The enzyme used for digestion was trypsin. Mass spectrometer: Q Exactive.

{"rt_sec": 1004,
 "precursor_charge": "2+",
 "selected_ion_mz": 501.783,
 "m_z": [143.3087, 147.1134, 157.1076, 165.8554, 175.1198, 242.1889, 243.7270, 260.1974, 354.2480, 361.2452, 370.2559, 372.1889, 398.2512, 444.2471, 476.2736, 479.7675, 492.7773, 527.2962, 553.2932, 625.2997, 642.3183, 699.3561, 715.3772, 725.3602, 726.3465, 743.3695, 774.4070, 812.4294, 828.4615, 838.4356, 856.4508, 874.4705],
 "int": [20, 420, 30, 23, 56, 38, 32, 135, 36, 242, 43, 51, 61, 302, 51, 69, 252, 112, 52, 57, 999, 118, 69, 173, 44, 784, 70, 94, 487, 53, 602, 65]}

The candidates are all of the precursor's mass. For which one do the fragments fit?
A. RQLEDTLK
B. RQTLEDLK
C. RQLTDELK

Result: A, RQLEDTLK. Matched b and y ions per candidate: 10 for A, 5 for B and 6 for C.

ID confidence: almost certain
Annotated peaks:
m/z 147.1134: y1
m/z 242.1889: y2-H2O
m/z 260.1974: y2
m/z 361.2452: y3
m/z 370.2559: a3
m/z 372.1889: b6++
m/z 398.2512: b3
m/z 476.2736: y4
m/z 492.7773: p-H2O++
m/z 527.2962: b4
m/z 625.2997: b5-NH3
m/z 642.3183: b5
m/z 715.3772: a6
m/z 725.3602: b6-H2O
m/z 726.3465: b6-NH3
m/z 743.3695: b6
m/z 828.4615: a7
m/z 838.4356: b7-H2O
m/z 856.4508: b7